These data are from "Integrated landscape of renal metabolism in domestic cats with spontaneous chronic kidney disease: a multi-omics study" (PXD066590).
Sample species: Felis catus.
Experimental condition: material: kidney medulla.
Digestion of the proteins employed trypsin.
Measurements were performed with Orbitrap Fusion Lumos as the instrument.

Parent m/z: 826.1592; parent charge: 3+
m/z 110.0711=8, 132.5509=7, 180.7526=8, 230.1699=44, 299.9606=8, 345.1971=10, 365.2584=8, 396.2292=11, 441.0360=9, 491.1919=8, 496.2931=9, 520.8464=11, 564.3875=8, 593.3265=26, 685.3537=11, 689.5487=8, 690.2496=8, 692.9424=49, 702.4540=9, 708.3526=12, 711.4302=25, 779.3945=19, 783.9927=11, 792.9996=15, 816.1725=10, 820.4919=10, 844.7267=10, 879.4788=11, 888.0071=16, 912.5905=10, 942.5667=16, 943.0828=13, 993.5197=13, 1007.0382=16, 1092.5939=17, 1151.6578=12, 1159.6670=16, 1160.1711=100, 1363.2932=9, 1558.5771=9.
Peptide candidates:
1. [+229.1629]-DK[+229.1629]PLK[+229.1629]DVTIADC[+57.0215]GK[+229.1629], very high
Mods: a TMT 6/10/11-plex tag on the N-terminus, a TMT 6/10/11-plex tag on K2, a TMT 6/10/11-plex tag on K5, carbamidomethylation on C12 and a TMT 6/10/11-plex tag on K14; Monoisotopic mass: 2475.4542 Da; Precursor error: +0.6 ppm; Bonds covered: 9 of 13; Source protein: Peptidyl-prolyl cis-trans isomerase (PPIB, G3XEW6); Residues: 191-204; Protein's organism: Felis catus; Stretches of unproven order: P3-L4, K5-D6, C12-K14
Annotated peaks:
692.9424 b6^2+
230.1699 cleaved tag
593.3265 y3
711.4302 y13^3+
779.3945 y5
1092.5939 y8
942.5667 b11^2+
888.0071 y12^2+
792.9996 b8^2+
993.5197 y7
708.3526 y4
783.9927 b8-H2O^2+
820.4919 precursor-NH3^3+
912.5905 b4
345.1971 b1
702.4540 b2